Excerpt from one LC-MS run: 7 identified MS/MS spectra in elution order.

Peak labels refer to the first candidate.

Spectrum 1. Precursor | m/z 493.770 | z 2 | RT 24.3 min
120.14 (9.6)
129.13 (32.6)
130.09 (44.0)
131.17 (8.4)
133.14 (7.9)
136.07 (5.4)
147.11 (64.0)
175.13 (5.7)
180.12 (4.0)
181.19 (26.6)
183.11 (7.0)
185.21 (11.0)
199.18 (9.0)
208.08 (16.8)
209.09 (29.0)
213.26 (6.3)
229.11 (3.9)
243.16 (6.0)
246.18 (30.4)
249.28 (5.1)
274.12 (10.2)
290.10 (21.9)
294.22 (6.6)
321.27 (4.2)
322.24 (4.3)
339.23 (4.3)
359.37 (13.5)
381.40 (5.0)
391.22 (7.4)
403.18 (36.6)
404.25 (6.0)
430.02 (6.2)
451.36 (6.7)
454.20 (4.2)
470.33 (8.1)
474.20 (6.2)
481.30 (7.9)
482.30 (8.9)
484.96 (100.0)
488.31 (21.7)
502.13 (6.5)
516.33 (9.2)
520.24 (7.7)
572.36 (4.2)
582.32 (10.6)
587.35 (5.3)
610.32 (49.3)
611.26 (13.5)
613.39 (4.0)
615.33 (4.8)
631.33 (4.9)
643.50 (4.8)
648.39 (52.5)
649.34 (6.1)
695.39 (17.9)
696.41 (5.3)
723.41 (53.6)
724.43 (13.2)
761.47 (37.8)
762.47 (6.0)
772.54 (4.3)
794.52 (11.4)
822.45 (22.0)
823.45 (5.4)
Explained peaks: 147.11 -> y1, 246.18 -> y2, 359.37 -> y3, 488.31 -> y4, 648.39 -> y5, 761.47 -> y6, 339.23 -> b3, 129.13 -> y1-H2O, 130.09 -> y1-NH3, 229.11 -> y2-NH3, 470.33 -> y4-H2O, 631.33 -> y5-NH3, 208.08 -> b2-H2O, 209.09 -> b2-NH3, 321.27 -> b3-H2O, 322.24 -> b3-NH3, 481.30 -> b4-H2O, 482.30 -> b4-NH3, 610.32 -> b5-H2O, 723.41 -> b6-H2O, 822.45 -> b7-H2O, 484.96 -> precursor-H2O++, 649.34 -> y5 iso1, 724.43 -> b6-H2O iso1, 762.47 -> y6 iso1
Possible identities:
  QPLC[+57.0215]ELVK (confidence 0.99)
Bonds covered: 6 of 7

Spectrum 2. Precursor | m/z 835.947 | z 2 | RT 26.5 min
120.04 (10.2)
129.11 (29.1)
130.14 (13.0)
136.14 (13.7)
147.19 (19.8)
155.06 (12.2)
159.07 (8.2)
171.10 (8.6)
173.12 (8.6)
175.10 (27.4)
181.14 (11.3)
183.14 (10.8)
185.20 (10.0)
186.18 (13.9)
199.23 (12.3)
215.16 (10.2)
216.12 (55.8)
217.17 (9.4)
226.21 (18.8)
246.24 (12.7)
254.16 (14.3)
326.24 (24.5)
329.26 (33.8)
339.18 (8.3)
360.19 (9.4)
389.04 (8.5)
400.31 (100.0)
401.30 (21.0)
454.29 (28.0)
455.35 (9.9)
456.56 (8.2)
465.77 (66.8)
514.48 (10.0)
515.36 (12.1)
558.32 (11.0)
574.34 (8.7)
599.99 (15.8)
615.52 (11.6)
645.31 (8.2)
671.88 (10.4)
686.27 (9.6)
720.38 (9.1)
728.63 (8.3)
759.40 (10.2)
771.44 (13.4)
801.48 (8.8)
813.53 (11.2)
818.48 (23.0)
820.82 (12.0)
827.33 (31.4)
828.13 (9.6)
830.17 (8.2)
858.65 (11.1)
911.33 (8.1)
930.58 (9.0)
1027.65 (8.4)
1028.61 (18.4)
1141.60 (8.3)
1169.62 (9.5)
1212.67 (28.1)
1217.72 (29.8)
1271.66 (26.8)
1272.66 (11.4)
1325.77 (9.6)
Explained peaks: 175.10 -> y1, 645.31 -> y5, 801.48 -> y6, 930.58 -> y7, 465.77 -> y7++, 615.52 -> y10++, 671.88 -> y11++, 728.63 -> y12++, 216.12 -> b2, 329.26 -> b3, 1141.60 -> y9-NH3, 1212.67 -> y10-NH3, 1325.77 -> y11-NH3, 199.23 -> b2-NH3, 827.33 -> precursor-H2O++
Possible identities:
  SQLIALDERENNLR (confidence 0.99)
Bonds covered: 7 of 13

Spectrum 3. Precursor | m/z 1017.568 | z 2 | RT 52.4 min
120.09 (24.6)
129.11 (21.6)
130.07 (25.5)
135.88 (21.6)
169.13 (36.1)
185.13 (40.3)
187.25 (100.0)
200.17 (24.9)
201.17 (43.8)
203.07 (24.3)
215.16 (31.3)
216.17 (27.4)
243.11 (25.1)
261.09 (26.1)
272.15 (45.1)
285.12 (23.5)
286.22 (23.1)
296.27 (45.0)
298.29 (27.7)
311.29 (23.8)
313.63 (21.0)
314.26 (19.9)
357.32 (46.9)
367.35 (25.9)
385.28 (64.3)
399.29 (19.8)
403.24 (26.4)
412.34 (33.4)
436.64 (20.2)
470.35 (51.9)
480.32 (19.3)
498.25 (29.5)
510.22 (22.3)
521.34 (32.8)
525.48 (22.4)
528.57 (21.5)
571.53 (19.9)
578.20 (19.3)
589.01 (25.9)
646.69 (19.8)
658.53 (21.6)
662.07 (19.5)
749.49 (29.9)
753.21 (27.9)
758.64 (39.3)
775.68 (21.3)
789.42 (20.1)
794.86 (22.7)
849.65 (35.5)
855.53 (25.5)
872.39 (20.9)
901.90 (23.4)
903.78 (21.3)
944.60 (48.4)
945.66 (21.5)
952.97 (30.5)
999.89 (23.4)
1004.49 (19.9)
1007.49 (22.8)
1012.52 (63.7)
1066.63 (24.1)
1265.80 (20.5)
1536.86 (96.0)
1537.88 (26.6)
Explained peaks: 521.34 -> y4, 849.65 -> y7, 1012.52 -> y8, 1536.86 -> y13, 201.17 -> b2, 314.26 -> b3, 385.28 -> b4, 498.25 -> b5, 129.11 -> y1-H2O, 130.07 -> y1-NH3, 403.24 -> y3-NH3, 662.07 -> y11-H2O++, 296.27 -> b3-H2O, 367.35 -> b4-H2O, 480.32 -> b5-H2O, 357.32 -> a4, 470.35 -> a5, 1537.88 -> y13 iso1
Possible identities:
  LSLALPVNTIYTNITC[+57.0215]LK (confidence 0.90)
Bonds covered: 7 of 17

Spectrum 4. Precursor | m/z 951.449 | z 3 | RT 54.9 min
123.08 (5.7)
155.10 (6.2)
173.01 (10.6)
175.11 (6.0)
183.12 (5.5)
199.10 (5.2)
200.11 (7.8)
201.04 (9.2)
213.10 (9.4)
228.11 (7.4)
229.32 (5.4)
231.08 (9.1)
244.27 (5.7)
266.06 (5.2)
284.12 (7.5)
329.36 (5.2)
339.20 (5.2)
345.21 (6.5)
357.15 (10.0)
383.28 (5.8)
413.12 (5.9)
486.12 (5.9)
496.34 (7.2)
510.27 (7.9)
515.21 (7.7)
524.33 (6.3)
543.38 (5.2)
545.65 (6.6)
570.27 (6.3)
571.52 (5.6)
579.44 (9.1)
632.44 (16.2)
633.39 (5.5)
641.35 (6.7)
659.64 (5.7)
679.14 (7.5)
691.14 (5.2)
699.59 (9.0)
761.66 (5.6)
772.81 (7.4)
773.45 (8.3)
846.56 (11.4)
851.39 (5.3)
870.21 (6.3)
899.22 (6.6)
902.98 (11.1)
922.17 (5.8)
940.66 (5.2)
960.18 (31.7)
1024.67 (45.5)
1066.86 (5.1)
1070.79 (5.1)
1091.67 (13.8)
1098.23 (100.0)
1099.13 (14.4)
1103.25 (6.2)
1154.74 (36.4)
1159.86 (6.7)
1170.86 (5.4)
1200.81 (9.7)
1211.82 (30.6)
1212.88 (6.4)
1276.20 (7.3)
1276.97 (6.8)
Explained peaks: 175.11 -> y1, 632.44 -> y6, 699.59 -> y12++, 772.81 -> y13++, 846.56 -> y14++, 902.98 -> y15++, 960.18 -> y16++, 1024.67 -> y17++, 1098.23 -> y18++, 1154.74 -> y19++, 1211.82 -> y20++, 1276.20 -> y21++, 201.04 -> b2, 183.12 -> b2-H2O, 284.12 -> b3-H2O, 413.12 -> b4-H2O, 641.35 -> b6-NH3, 173.01 -> a2, 633.39 -> y6 iso1
Possible identities:
  EATENLFENLFFSEDRYDLSTVGR (confidence 0.99)
Bonds covered: 13 of 23

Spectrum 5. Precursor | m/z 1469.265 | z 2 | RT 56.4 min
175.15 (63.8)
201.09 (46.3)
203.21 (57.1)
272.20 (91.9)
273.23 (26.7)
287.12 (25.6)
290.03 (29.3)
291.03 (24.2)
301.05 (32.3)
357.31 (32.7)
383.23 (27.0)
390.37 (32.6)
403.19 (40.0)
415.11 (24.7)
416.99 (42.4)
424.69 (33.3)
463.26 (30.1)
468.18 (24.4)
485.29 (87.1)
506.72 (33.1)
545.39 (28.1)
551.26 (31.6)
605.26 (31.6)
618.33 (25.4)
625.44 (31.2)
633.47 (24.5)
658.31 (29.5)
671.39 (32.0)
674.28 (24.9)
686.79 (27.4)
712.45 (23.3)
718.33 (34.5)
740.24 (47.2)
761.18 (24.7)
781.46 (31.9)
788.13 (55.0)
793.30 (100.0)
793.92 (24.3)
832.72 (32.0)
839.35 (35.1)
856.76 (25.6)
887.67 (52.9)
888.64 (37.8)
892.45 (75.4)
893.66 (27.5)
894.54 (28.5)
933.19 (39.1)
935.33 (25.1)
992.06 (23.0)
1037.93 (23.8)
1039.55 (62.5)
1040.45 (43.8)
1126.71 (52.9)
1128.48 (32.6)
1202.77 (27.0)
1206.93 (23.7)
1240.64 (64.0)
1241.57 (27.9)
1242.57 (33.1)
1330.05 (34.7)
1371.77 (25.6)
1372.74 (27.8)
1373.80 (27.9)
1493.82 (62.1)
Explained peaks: 175.15 -> y1, 485.29 -> y4, 1493.82 -> y13, 992.06 -> y17++, 301.05 -> b3, 658.31 -> b6, 468.18 -> y4-NH3, 839.35 -> b8-NH3, 1202.77 -> a11
Possible identities:
  NSVIDEVVVC[+57.0215]DTIPLSENIELLPNVR (confidence 0.90)
Bonds covered: 6 of 25

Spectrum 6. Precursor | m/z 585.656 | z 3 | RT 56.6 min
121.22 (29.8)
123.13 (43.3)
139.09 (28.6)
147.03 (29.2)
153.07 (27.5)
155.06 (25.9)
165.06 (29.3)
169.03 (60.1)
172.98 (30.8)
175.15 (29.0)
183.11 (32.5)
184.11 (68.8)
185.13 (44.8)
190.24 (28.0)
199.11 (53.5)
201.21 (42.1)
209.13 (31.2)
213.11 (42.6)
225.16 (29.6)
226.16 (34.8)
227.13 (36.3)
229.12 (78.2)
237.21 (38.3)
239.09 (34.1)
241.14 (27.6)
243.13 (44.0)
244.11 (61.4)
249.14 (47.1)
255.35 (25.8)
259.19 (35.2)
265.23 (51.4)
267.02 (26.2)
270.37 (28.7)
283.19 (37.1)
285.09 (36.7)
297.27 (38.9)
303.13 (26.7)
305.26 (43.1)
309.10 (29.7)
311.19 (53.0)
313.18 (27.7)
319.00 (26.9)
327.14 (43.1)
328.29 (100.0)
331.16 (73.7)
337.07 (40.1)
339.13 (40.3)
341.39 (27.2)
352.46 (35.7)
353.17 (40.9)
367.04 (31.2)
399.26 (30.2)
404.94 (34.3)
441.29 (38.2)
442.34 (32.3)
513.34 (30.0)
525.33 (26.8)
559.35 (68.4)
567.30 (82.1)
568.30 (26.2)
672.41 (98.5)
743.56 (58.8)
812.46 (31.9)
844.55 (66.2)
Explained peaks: 147.03 -> y1, 244.11 -> y2, 331.16 -> y3, 559.35 -> y5, 672.41 -> y6, 743.56 -> y7, 844.55 -> y8, 229.12 -> b2, 328.29 -> b3, 441.29 -> b4, 812.46 -> b7, 226.16 -> y2-H2O, 313.18 -> y3-H2O, 201.21 -> a2
Possible identities:
  NNVLIEEVTALVESPK (confidence 0.99)
Bonds covered: 11 of 15

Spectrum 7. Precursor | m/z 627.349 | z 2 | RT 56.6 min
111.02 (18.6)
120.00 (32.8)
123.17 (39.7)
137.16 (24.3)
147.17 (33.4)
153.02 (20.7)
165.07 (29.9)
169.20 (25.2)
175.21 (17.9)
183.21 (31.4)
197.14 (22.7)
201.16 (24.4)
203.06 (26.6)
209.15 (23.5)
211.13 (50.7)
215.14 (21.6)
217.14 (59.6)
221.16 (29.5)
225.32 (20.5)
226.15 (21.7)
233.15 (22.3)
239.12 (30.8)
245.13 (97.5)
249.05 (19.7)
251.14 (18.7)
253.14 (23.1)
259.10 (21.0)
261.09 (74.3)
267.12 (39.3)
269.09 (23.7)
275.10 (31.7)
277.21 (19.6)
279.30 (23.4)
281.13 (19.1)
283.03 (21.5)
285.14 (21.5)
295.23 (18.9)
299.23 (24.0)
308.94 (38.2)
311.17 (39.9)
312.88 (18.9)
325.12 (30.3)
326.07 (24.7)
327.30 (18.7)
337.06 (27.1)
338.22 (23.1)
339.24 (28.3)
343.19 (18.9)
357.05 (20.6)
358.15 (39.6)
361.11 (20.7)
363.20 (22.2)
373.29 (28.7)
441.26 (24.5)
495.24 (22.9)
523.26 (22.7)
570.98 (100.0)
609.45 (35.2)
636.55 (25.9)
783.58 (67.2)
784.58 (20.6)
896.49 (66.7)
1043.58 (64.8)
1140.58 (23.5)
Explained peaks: 147.17 -> y1, 261.09 -> y2, 636.55 -> y5, 783.58 -> y6, 896.49 -> y7, 1043.58 -> y8, 1140.58 -> y9, 570.98 -> y9++, 211.13 -> b2, 358.15 -> b3, 183.21 -> a2, 120.00 -> imm. F, 784.58 -> y6 iso1
Possible identities:
  IPFIFDFLNK (confidence 0.99)
Bonds covered: 7 of 9

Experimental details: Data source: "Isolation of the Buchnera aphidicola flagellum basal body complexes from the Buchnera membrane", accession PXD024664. organism=Buchnera aphidicola str. APS (Acyrthosiphon pisum). Recorded for this sample: strain: APS (symbiont of Acyrthosiphon pisum); material: Buchnera cells isolated from pea aphids; host: Acyrthosiphon pisum line LSR1, 4th instar. The digestion used trypsin. Measured on Orbitrap Fusion. Fragment m/z values are accurate only to about 0.5.